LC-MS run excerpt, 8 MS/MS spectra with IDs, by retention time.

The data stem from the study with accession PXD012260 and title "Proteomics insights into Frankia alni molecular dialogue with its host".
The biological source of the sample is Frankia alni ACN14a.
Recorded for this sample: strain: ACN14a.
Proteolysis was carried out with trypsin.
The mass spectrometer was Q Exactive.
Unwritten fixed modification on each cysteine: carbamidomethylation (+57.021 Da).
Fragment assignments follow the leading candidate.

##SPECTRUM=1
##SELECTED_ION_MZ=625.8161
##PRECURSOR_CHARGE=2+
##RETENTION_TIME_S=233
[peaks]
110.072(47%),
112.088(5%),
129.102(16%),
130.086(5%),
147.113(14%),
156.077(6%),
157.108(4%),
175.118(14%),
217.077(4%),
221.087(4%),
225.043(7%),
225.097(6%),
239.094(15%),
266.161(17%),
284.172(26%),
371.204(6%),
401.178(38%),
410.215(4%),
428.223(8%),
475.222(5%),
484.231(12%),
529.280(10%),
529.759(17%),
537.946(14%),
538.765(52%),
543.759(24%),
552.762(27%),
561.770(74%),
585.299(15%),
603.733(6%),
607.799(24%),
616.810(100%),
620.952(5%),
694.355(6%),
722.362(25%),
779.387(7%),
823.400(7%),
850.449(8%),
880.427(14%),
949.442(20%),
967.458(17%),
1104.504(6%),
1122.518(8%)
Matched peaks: imm(H) (110.072), imm(R-NH3) (112.088), y1-H2O (129.102), y1-NH3 (130.086), y1 (147.113), internal SH (225.097), y2-H2O (266.161), y2 (284.172), y3 (371.204), b3 (401.178), y4-H2O (410.215), y4 (428.223), b9-H2O++ (475.222), b9++ (484.231), y5 (529.280), y10-H2O++ (538.765), b10-H2O++ (543.759), b10++ (552.762), b5 (585.299), prec-H2O++ (616.810), b6 (722.362), b7 (823.400), y8 (850.449), b8 (880.427), b9-H2O (949.442), b9 (967.458), b10 (1104.504)
Top hit: REDLAHTGSHK - almost certain
Monoisotopic mass: 1249.6163 Da; Precursor mass error: +1.0 ppm; Explained intensity: 71%; Taxon: Frankia alni; Neutral mass: 1249.618 Da

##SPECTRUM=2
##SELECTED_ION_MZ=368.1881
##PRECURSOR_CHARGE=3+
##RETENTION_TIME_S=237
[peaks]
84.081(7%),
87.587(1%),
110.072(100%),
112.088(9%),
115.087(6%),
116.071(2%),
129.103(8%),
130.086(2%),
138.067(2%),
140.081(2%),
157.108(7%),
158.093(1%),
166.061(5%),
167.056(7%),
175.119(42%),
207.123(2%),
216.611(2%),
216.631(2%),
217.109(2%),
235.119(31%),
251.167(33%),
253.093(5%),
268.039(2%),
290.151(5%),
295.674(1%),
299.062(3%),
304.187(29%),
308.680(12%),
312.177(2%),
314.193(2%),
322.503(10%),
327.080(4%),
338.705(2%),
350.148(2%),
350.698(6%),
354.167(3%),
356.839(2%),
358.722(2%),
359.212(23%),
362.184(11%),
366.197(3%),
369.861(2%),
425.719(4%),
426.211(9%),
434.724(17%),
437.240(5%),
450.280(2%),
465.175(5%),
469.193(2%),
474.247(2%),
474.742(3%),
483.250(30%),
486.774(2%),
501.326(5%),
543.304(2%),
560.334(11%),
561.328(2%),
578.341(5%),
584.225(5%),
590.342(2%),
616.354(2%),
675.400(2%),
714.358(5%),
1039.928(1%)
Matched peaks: imm(H) (110.072), imm(R-NH3) (112.088), y1-H2O (157.108), y1-NH3 (158.093), y1 (175.119), a2 (207.123), b2-H2O (217.109), b2 (235.119), y4++ (251.167), internal HD (253.093), y7+++ (290.151), y5++ (308.680), y2-NH3 (314.193), y8+++ (322.503), internal PHD (350.148), b3-H2O (354.167), prec-H2O+++ (362.184), y6++ (366.197), y7-H2O++ (425.719), y7-NH3++ (426.211), y7++ (434.724), internal PHDD (465.175), b4-H2O (469.193), y8-H2O++ (474.247), y8-NH3++ (474.742), y8++ (483.250), y4 (501.326), b5-H2O (584.225), y5 (616.354), y6-NH3 (714.358)
Top hit: HPHDDGLRR - almost certain
Monoisotopic mass: 1101.5428 Da; Precursor mass error: -0.3 ppm; Explained intensity: 70%; Taxon: Frankia alni; Neutral mass: 1101.542 Da

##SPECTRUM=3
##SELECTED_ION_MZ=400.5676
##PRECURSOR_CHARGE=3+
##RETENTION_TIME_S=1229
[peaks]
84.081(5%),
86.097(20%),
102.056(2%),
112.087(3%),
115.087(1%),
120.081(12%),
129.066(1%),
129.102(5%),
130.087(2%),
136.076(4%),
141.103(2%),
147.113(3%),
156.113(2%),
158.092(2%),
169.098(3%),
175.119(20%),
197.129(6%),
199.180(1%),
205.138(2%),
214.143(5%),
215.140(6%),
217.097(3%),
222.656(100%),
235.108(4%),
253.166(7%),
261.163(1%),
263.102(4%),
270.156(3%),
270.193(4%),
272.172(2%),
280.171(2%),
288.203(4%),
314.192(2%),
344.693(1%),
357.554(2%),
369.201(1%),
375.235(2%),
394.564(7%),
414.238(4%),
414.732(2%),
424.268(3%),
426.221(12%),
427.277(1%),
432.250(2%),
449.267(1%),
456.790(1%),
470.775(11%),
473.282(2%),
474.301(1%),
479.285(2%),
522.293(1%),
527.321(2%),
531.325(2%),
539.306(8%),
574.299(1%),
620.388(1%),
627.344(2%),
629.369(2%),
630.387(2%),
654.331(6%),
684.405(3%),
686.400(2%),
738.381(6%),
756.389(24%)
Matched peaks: imm(L/I) (86.097), a1 (102.056), imm(R-NH3) (112.087), y1-NH3 (158.092), y1 (175.119), y3-NH3++ (214.143), a2 (215.140), y3++ (222.656), internal LR (270.193), y4++ (280.171), y2-NH3 (314.192), y5++ (344.693), y8+++ (357.554), prec-H2O+++ (394.564), y3-NH3 (427.277), y7-NH3++ (470.775), y7++ (479.285), y8-NH3++ (527.321), b6-H2O (738.381), b6 (756.389)
Top hit: EILREDLRR - almost certain
Monoisotopic mass: 1198.6782 Da; Precursor mass error: +2.3 ppm; Explained intensity: 61%; Taxon: Frankia alni; Neutral mass: 1198.681 Da
Further peaks fit a co-eluting peptide: FDIGGHR (2+, m/z 401.20): b2 (263.102), y3 (369.201), y4 (426.221), y5 (539.306), y6 (654.331)

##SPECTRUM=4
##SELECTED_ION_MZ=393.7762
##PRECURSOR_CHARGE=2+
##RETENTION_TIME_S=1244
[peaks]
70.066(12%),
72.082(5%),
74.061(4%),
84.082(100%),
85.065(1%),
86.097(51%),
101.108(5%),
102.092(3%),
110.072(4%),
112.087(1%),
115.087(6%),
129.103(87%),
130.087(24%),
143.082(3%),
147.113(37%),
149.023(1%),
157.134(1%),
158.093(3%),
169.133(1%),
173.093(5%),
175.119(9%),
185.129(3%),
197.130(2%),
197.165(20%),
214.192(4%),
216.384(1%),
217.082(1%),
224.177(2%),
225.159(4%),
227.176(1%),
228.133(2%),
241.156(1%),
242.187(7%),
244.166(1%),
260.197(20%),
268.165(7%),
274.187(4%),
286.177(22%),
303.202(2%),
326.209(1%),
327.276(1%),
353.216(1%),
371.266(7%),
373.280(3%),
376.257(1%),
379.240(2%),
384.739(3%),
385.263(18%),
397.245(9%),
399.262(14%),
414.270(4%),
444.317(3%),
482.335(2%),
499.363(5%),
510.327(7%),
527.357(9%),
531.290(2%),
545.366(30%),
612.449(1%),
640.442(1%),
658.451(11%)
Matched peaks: imm(T) (74.061), imm(K-NH3) (84.082), imm(L/I) (86.097), a1 (101.108), y1-H2O (129.103), y1-NH3 (130.087), y1 (147.113), internal AI-CO (157.134), internal TA (173.093), internal AI (185.129), a2 (214.192), b2-H2O (224.177), b2-NH3 (225.159), internal II (227.176), b2 (242.187), y2 (260.197), internal ITA-H2O (268.165), internal ITA (286.177), b3-NH3 (326.209), y3 (373.280), prec-NH3++ (385.263), b4-NH3 (397.245), internal ITAI (399.262), b4 (414.270), y4 (444.317), a5 (499.363), b5-NH3 (510.327), b5 (527.357), y5 (545.366), a6 (612.449), b6 (640.442), y6 (658.451)
Top hit: KITAIIK - almost certain
Monoisotopic mass: 785.5375 Da; Precursor mass error: +0.5 ppm; Explained intensity: 83%; Taxon: Frankia alni; Neutral mass: 785.538 Da

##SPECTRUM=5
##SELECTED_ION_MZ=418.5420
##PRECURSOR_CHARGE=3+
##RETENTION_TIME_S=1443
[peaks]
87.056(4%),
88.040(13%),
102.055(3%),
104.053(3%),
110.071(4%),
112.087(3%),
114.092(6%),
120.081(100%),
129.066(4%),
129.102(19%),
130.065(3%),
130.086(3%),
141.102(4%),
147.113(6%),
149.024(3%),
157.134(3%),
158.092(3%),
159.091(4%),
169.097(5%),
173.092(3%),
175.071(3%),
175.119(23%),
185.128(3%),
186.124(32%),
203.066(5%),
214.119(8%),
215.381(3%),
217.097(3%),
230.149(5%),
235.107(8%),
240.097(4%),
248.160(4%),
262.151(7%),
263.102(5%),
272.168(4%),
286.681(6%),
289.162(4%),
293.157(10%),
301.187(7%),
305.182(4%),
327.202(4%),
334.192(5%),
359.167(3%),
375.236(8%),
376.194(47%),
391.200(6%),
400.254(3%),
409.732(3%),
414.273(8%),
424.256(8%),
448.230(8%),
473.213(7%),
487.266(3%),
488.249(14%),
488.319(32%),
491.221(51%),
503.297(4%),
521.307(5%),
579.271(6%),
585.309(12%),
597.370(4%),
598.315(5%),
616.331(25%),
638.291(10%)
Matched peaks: imm(N) (87.056), imm(D) (88.040), imm(R-NH3) (112.087), imm(F) (120.081), internal AL-CO (157.134), y1-NH3 (158.092), internal TA (173.092), internal SD-CO (175.071), y1 (175.119), internal AL (185.128), internal SD (203.066), b2 (230.149), internal DF-CO (235.107), internal DF (263.102), y2 (289.162), b3 (301.187), y3-NH3 (359.167), y3 (376.194), b4 (414.273), y4-H2O (473.213), y4 (491.221), b6-H2O (598.315), b6 (616.331), y5 (638.291)
Top hit: KTALSDFDSNR - almost certain
Monoisotopic mass: 1252.6048 Da; Precursor mass error: -0.5 ppm; Explained intensity: 56%; Taxon: Frankia alni; Neutral mass: 1252.604 Da

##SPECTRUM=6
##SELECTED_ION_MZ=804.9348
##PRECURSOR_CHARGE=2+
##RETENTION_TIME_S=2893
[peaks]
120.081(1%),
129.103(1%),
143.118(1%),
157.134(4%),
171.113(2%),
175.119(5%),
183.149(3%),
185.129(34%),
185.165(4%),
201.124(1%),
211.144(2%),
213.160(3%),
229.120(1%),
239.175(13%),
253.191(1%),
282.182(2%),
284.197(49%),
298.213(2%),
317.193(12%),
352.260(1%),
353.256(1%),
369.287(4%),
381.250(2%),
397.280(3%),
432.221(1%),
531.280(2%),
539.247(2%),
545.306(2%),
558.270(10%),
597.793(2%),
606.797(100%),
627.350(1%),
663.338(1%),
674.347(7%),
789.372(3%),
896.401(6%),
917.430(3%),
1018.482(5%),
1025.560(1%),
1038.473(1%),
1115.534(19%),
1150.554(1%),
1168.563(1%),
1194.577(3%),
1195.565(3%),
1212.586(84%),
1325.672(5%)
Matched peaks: internal AV-CO (143.118), a2 (157.134), internal AV (171.113), y1 (175.119), internal LP-CO (183.149), b2 (185.129), internal VL-CO (185.165), internal LD-CO (201.124), internal LP (211.144), internal VL (213.160), internal LD (229.120), b3 (284.197), y3 (317.193), a4 (369.287), internal AVLP (381.250), b4 (397.280), y4 (432.221), internal PPTQD (539.247), y5 (545.306), y10++ (558.270), y11-H2O++ (597.793), y11++ (606.797), y12++ (663.338), y6 (674.347), y7 (789.372), y8 (917.430), y9 (1018.482), y10 (1115.534), y11-H2O (1194.577), y11-NH3 (1195.565), y11 (1212.586), y12 (1325.672)
Top hit: LAVLPPTQDELDAAR - almost certain
Monoisotopic mass: 1607.8519 Da; Precursor mass error: +2.0 ppm; Explained intensity: 91%; Taxon: Frankia alni; Neutral mass: 1607.855 Da

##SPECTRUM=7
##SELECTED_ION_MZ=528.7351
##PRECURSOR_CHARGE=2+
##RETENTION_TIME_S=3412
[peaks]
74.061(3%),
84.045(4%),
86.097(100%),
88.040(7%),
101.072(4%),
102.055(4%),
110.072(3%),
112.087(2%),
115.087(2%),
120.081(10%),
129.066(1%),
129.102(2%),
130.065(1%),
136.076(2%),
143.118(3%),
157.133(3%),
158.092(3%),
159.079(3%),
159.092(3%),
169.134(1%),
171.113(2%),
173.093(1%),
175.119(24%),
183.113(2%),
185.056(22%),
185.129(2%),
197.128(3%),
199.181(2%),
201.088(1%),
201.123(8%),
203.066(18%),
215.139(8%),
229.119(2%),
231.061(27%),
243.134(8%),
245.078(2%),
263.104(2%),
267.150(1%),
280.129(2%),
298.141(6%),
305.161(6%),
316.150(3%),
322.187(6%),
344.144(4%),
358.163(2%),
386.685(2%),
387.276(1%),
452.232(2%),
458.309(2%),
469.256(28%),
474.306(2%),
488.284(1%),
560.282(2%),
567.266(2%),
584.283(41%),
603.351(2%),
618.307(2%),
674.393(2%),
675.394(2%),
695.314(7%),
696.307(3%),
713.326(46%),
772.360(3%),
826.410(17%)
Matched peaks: imm(E-H2O) (84.045), imm(L/I) (86.097), a1 (88.040), imm(E) (102.055), imm(R-NH3) (112.087), imm(F) (120.081), y1-NH3 (158.092), y1 (175.119), internal DL-CO (201.123), a2 (203.066), internal LE-CO (215.139), internal DL (229.119), b2 (231.061), internal LE (243.134), internal ED (245.078), internal DF (263.104), y2-NH3 (305.161), a3 (316.150), y2 (322.187), b3 (344.144), internal DLE (358.163), y3-NH3 (452.232), y3 (469.256), y4 (584.283), y5-H2O (695.314), y5 (713.326), y6 (826.410)
Top hit: DDLEDFFR - almost certain
Monoisotopic mass: 1055.4560 Da; Precursor mass error: -0.3 ppm; Explained intensity: 79%; Taxon: Frankia alni; Neutral mass: 1055.456 Da

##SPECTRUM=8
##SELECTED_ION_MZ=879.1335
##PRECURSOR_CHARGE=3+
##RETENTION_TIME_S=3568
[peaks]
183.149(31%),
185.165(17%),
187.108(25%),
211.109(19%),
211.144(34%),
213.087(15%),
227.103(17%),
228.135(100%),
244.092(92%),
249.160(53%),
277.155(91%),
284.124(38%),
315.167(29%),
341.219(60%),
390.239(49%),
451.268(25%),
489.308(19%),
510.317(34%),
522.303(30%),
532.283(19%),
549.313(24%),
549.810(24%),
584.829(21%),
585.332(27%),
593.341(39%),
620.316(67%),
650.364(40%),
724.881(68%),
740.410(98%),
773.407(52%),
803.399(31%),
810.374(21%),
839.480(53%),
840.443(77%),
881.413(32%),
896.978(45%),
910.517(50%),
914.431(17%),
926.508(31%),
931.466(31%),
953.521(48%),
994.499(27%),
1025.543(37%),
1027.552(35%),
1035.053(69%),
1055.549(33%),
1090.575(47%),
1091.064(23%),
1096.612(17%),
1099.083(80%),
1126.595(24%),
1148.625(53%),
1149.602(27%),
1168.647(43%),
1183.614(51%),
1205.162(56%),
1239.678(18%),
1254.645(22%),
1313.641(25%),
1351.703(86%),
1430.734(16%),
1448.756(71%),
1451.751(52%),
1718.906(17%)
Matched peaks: a2 (249.160), b2 (277.155), b3 (390.239), y3 (451.268), b4 (489.308), y4 (522.303), y5 (593.341), y14++ (724.881), y6 (740.410), y15++ (773.407), y7 (839.480), y8 (910.517), y9 (1025.543), b11 (1090.575), y10 (1126.595), y11 (1183.614), y12 (1254.645), y13 (1351.703), y14-H2O (1430.734), y14 (1448.756)
Top hit: YLLVSSVGVDGPPPAGTDAVFAAYLR - almost certain
Monoisotopic mass: 2634.3694 Da; Precursor mass error: +3.5 ppm; Explained intensity: 37%; Taxon: Frankia alni; Neutral mass: 2634.379 Da